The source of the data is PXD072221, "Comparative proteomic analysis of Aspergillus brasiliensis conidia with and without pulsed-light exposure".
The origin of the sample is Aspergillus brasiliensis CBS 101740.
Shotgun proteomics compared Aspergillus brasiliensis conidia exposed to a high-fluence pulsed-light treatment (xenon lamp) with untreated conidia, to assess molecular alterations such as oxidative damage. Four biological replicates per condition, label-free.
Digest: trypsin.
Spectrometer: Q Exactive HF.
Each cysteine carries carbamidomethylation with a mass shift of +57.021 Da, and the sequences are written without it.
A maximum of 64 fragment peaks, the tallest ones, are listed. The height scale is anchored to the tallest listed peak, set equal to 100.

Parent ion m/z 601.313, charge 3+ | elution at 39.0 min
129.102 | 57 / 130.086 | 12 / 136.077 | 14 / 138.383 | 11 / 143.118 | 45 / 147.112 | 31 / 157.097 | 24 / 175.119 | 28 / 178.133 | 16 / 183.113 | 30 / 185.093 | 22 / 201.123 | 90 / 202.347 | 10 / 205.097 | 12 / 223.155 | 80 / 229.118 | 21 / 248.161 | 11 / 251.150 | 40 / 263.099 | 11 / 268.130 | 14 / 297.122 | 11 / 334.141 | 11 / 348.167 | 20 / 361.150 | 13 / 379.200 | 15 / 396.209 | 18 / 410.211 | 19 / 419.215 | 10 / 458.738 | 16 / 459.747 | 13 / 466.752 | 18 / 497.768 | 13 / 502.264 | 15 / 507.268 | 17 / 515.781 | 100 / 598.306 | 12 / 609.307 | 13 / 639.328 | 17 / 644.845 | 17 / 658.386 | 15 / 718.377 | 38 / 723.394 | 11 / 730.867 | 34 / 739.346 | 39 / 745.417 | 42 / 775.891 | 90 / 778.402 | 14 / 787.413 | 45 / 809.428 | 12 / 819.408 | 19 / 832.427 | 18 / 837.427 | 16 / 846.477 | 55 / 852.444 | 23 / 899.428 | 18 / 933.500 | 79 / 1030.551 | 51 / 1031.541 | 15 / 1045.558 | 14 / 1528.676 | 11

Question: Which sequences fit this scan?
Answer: {"EVLSDRHLITMQMTK": "99%"}

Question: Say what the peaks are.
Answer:
m/z 147.112: y1+
m/z 248.161: y2+
m/z 379.200: y3+
m/z 507.268: y4+
m/z 739.346: y6+
m/z 852.444: y7+
m/z 730.867: y12++
m/z 787.413: y13++
m/z 229.118: b2+
m/z 837.427: b7+
m/z 419.215: b7++
m/z 129.102: y1-H2O+
m/z 130.086: y1-NH3+
m/z 778.402: y13-H2O++
m/z 819.408: b7-H2O+
m/z 410.211: b7-H2O++
m/z 466.752: b8-H2O++
m/z 639.328: b11-H2O++
m/z 201.123: a2+
m/z 809.428: a7+

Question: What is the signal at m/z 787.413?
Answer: The peak at m/z 787.413 belongs to y13++, i.e. the last 13 residues (LSDRHLITMQMTK), charge 2+.

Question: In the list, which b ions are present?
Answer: b2 and b7.